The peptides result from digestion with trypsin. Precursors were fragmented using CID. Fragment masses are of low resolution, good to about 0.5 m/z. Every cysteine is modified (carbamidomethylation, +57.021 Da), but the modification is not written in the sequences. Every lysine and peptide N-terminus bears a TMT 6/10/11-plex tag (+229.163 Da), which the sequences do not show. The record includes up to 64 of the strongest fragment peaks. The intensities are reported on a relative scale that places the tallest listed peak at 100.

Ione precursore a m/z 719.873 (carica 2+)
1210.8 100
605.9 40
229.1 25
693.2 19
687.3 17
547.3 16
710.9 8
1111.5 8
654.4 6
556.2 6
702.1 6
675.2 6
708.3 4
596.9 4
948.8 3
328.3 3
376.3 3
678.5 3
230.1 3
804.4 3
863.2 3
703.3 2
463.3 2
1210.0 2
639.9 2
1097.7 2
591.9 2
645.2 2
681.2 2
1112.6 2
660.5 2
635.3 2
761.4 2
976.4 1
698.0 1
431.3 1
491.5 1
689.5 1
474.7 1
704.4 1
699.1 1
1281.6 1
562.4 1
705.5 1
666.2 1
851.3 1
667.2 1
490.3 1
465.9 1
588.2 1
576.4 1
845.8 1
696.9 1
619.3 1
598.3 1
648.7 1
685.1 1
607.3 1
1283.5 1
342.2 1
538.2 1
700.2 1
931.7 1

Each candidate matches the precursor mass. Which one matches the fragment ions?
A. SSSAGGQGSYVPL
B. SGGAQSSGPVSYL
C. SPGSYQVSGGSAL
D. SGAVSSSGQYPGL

A, namely SSSAGGQGSYVPL.

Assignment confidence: confident, 99%
Explained peaks: 229.1 y2, 328.3 y3, 376.3 a2, 463.3 a3, 710.9 precursor-H2O²⁺, 804.4 b7, 1111.5 b10, 1112.6 b10 iso1, 1210.8 b11